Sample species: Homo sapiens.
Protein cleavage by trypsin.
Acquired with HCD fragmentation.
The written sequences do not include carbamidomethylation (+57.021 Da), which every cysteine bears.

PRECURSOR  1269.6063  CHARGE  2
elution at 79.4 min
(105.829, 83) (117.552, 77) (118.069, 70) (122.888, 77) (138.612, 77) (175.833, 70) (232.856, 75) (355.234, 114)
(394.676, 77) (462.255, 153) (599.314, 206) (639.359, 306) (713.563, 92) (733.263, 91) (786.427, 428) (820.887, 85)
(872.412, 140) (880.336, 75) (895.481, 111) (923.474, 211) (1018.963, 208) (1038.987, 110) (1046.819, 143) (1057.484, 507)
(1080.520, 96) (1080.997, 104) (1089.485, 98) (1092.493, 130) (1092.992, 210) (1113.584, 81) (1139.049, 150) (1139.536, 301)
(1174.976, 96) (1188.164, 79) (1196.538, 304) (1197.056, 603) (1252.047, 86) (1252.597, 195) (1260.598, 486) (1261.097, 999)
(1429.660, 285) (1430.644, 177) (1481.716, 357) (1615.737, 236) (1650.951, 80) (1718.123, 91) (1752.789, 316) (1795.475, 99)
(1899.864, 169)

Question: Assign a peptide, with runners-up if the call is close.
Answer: {"LIQFHFHWGSLDGQGSEHTVDK": "99%"}

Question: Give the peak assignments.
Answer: b3 (355.234), y4 (462.255), y5 (599.314), b5 (639.359), b6 (786.427), y8 (872.412), b7 (923.474), y18(2+) (1018.963), b18(2+) (1038.987), y10 (1057.484), b19-18(2+) (1080.520), b19-17(2+) (1080.997), y19(2+) (1092.493), y19(2+) iso1 (1092.992), b20(2+) (1139.049), b21(2+) (1196.538), precursor-18(2+) (1260.598), precursor-17(2+) (1261.097), y14 (1429.660), b12 (1481.716), y15 (1615.737), y16 (1752.789), y17 (1899.864)

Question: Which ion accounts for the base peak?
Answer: The peak at m/z 1261.097 belongs to precursor-17(2+), i.e. the whole peptide after loss of ammonia.